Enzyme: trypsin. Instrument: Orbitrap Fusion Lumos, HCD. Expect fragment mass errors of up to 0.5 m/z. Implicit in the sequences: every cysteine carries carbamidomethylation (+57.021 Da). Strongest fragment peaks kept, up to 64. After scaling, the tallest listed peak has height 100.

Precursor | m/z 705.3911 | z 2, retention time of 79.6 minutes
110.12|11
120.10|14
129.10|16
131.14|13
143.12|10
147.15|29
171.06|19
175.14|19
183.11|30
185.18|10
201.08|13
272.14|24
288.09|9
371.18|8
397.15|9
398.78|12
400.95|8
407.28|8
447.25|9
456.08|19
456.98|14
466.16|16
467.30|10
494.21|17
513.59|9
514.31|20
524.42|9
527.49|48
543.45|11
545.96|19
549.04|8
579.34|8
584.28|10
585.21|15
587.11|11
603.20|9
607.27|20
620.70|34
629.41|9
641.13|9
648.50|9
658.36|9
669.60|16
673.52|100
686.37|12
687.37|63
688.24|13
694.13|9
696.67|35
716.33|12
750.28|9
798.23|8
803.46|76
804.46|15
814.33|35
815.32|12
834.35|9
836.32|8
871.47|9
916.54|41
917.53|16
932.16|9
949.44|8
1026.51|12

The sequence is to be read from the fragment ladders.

A neutral mass of 1408.768 Da follows from the precursor at m/z 705.3911 with charge 2+.

y ions, from the C-terminus, starting at water plus a proton (19.018):
y1 175.14: +156.12 = R
y2 288.09: +112.95 = L/I
y4 514.31: +226.22 = a gap that could be E + P, or L/I + L/I
y5 629.41: +115.10 = D
y6 716.33: +86.92 = S
y7 803.46: +87.13 = S
y8 916.54: +113.08 = L/I
Remainder from the last y ion to MH+: 493.23 = a gap (residues unknown)

b series read N-terminus first; origin at a proton (1.007):
b2 171.06: +170.05 = a gap that could be A + V, or G + L/I
b? 494.21: +323.15 = a gap that could be C(+57.02) + Y, or H + W
b? 607.27: +113.06 = L/I

These singly charged ions give only part of the sequence: <170.05><323.15>LSSD<226.22>LR. Read L as L or I.

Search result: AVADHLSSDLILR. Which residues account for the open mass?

170.05 = AV (calculated 170.106)
323.15 = ADH (calculated 323.123)
226.22 = LI (calculated 226.168)
Total: 1408.767 Da calculated, 1408.768 Da from the precursor.

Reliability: 99%
Matched peaks: y7 at 803.46, y9++ at 527.49, y8 at 916.54, p-H2O++ at 696.67, y11++ at 620.70, b6 at 607.27, y4 at 514.31, b2 at 171.06, y1 at 175.14, b5 at 494.21, y8 13C at 917.53, a5 at 466.16, y7 13C at 804.46, y6 at 716.33, imm H at 110.12, a2 at 143.12, y5 at 629.41, y2 at 288.09, a6 at 579.34